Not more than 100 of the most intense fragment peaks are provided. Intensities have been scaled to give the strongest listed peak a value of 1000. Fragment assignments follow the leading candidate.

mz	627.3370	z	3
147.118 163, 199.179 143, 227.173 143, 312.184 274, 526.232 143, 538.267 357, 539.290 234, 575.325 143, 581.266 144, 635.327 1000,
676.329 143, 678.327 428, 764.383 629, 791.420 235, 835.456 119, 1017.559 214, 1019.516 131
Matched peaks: 199.179 (a_2); 227.173 (b_2); 538.267 (y_4); 1017.559 (b_9)
Leading candidate: LIPHTINDLVEPPEHR - high
PTMs: none | Formula: C84H134N24O25 | Error: -3.2 ppm | Protein match: Inactive ribonuclease-like protein 9 (RNASE9, Q7YRH4) | Precursor neutral mass: 1878.989 Da

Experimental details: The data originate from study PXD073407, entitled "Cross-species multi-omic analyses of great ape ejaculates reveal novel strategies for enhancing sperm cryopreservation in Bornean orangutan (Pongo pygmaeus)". Organisms in this study: Pan troglodytes and Pongo pygmaeus. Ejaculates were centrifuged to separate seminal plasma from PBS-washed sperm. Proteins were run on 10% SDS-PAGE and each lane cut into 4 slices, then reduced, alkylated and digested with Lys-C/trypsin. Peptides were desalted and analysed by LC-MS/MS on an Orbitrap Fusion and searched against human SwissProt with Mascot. Experimental condition: material: seminal plasma. The peptides come from proteins digested with trypsin. The peptides were measured on Orbitrap Fusion.